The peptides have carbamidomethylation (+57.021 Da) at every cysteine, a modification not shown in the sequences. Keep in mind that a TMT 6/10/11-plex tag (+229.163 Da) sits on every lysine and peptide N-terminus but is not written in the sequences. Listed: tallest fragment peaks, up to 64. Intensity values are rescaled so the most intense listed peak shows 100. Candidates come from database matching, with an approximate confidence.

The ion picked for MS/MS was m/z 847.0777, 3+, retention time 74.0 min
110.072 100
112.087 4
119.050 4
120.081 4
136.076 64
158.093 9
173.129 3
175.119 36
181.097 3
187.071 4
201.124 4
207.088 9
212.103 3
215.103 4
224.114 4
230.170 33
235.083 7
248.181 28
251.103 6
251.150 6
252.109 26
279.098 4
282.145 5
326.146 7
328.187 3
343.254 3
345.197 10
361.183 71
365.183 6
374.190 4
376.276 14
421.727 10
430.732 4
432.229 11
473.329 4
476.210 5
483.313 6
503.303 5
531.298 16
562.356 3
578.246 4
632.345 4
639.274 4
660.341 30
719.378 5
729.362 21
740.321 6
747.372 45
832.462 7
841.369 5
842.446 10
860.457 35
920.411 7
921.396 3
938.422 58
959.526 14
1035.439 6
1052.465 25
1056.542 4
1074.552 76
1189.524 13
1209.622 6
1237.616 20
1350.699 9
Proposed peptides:
1) DSVESLVDYLHNPTTYDGER 99%
Mods: only the fixed ones
Calculated mass: 2538.2077 Da
Matched intensity: 88%
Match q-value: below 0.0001
Source protein: Photosystem II extrinsic protein V (psbV, Q31LM9)
Organism: Synechococcus elongatus
Precursor neutral mass: 2538.211 Da
Residues whose order the peaks leave open: G18-E19
Fragment ions: y1 175.119; y3 361.183; y3^2 181.097; y4 476.210; y5 639.274; y6 740.321; y7 841.369; y8 938.422; y9 1052.465; y10 1189.524; b1 345.197; b2 432.229; b3 531.298; b4 660.341; b5 747.372; b6 860.457; b7 959.526; b8 1074.552; b9 1237.616; b10 1350.699; y1-NH3 158.093; y8-H2O 920.411; y8-NH3 921.396; y9-NH3 1035.439; b5-H2O 729.362; b6-H2O 842.446; b8-H2O 1056.542; a3 503.303; a4 632.345; a5 719.378; a6 832.462; a9 1209.622; int SL-CO 173.129; int GE 187.071; int SL 201.124; int NP 212.103; int VD 215.103; int HN-CO 224.114; int DY-CO 251.103; int LH 251.150; int HN 252.109; int DY 279.098; int LVD 328.187; int PTTYD 578.246; imm(H) 110.072; imm(R-NH3) 112.087; imm(Y) 136.076; tag ion 230.170

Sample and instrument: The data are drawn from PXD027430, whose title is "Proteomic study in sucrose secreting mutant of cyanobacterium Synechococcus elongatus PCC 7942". Sampled organism(s): Synechococcus elongatus PCC 7942 = FACHB-805. Sample conditions: strain: PCC 7942. Proteins were subjected to digestion with trypsin. These spectra were measured on Q Exactive HF.